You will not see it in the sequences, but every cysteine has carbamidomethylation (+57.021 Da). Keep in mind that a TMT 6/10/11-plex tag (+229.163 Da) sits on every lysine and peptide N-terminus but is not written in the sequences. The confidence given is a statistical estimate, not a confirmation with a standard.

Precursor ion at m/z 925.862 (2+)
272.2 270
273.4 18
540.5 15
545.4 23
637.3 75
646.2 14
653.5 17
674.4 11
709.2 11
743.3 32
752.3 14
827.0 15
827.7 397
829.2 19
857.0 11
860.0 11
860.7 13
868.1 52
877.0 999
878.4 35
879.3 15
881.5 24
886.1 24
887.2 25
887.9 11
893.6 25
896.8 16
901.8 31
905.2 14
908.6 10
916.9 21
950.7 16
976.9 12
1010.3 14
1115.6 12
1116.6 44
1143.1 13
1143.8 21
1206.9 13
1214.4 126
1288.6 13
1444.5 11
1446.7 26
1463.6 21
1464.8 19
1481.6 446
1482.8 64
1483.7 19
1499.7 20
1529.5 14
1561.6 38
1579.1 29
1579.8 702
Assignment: GEEES[Phospho]EEDSYDPR [0.99]
Mods: phosphorylation on S5
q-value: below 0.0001
From protein: Protein bassoon (Bsn, O88737)
Position in protein: 3297-3309
Taxon: Mus musculus
Fragment annotation: 272.2 y2, 545.4 b3, 637.3 y5, 743.3 b5-98, 877.0 p-98^2+, 881.5 y7, 916.9 p-18^2+, 1116.6 b8-98, 1214.4 b8, 1446.7 b10-18, 1481.6 b11-98, 1482.8 b11-98 M+1, 1561.6 b11-18, 1579.8 b11

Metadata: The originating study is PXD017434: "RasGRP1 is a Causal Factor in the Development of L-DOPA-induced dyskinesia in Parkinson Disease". The biological source of the sample is Mus musculus. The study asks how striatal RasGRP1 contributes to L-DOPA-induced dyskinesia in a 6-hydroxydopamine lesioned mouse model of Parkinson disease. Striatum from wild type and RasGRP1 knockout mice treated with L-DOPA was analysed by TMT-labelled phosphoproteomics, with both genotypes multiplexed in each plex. Sample details: material: striatum; treatment: L-DOPA; extract: phosphopeptide enrichment (Fe-NTA). Proteolysis was carried out with trypsin. The instrument was Orbitrap Fusion, and the fragmentation method was CID. Fragment masses are of low resolution, good to about 0.5 m/z.